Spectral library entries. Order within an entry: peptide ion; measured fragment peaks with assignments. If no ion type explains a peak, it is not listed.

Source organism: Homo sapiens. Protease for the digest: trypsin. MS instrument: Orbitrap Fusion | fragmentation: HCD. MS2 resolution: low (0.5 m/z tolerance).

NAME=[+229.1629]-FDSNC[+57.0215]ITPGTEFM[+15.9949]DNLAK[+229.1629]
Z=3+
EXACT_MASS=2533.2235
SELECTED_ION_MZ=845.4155
|| M/Z || Intensity || label ||
|| 347.3 || 10 || b4++ ||
|| 376.4 || 77 || y1 ||
|| 447.4 || 100 || y2 ||
|| 448.4 || 21 || y2 iso1 ||
|| 492.4 || 33 || b2 ||
|| 560.5 || 35 || y3 ||
|| 561.4 || 15 || y3 iso1 ||
|| 579.4 || 25 || b3 ||
|| 674.5 || 44 || y4 ||
|| 675.5 || 21 || y4 iso1 ||
|| 693.5 || 46 || b4 ||
|| 694.4 || 21 || b4 iso1 ||
|| 734.7 || 23 || y11++ ||
|| 789.6 || 40 || y5 ||
|| 790.6 || 19 || y5 iso1 ||
|| 825.5 || 38 || a5 ||
|| 853.5 || 91 || b5 ||
|| 854.5 || 38 || b5 iso1 ||
|| 936.6 || 12 || y6 ||
|| 938.6 || 28 || a6 ||
|| 966.6 || 51 || b6 ||
|| 967.6 || 31 || b6 iso1 ||
|| 1049.7 || 29 || b7-H2O ||
|| 1050.7 || 17 || b7-H2O iso1 ||
|| 1067.7 || 79 || b7 ||
|| 1068.7 || 38 || b7 iso1 ||
|| 1083.7 || 10 || y7 ||
Est. probability: 0.99

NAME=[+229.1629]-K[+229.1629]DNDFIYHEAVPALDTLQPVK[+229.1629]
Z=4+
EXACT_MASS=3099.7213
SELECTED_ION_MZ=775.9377
|| M/Z || Intensity || label ||
|| 286.7 || 16 || y3++ ||
|| 376.3 || 46 || y1 ||
|| 377.3 || 10 || y1 iso1 ||
|| 466.3 || 10 || b4++ ||
|| 475.4 || 14 || y2 ||
|| 539.8 || 9 || b5++ ||
|| 564.9 || 28 || b10+++ ||
|| 572.5 || 100 || y3 ||
|| 573.5 || 22 || y3 iso1 ||
|| 596.5 || 18 || b6++ ||
|| 678.3 || 32 || b7++ ||
|| 682.6 || 7 || y4-H2O ||
|| 683.6 || 23 || y4-NH3 ||
|| 700.6 || 15 || y4 ||
|| 701.6 || 6 || y4 iso1 ||
|| 702.6 || 9 || b2 ||
|| 730.0 || 8 || b15+++ ||
|| 746.7 || 21 || b8++ ||
|| 800.5 || 7 || y19+++ ||
|| 811.3 || 34 || b9++ ||
|| 813.6 || 8 || y5 ||
|| 846.7 || 69 || b10++ ||
|| 896.4 || 55 || b11++ ||
|| 931.7 || 9 || b4 ||
Est. probability: 0.99

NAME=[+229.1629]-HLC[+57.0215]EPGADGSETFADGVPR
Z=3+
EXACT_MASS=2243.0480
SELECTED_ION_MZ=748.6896
|| M/Z || Intensity || label ||
|| 175.2 || 21 || y1 ||
|| 255.2 || 19 || y2-NH3 ||
|| 272.2 || 34 || y2 ||
|| 320.9 || 21 || b3++ ||
|| 367.3 || 44 || b1 ||
|| 371.3 || 11 || y3 ||
|| 385.3 || 30 || b4++ ||
|| 428.4 || 86 || y4 ||
|| 429.4 || 14 || y4 iso1 ||
|| 433.8 || 19 || b5++ ||
|| 462.4 || 23 || b2-H2O or b6++ ||
|| 480.4 || 45 || b2 ||
|| 543.4 || 27 || y5 ||
|| 555.4 || 13 || b8++ ||
|| 612.5 || 12 || a3 ||
|| 614.4 || 47 || y6 ||
|| 640.4 || 36 || b3 ||
|| 741.5 || 34 || a4 ||
|| 761.5 || 45 || y7 ||
|| 769.5 || 100 || b4 ||
|| 770.5 || 19 || b4 iso1 ||
|| 844.6 || 21 || y8-H2O ||
|| 862.6 || 52 || y8 ||
|| 991.6 || 21 || y9 ||
|| 994.6 || 15 || b7 ||
|| 1078.7 || 15 || y10 ||
|| 1109.7 || 13 || b8 ||
|| 1135.7 || 33 || y11 ||
|| 1250.8 || 20 || y12 ||
|| 1321.8 || 13 || y13 ||
|| 1378.9 || 11 || y14 ||
Est. probability: 0.99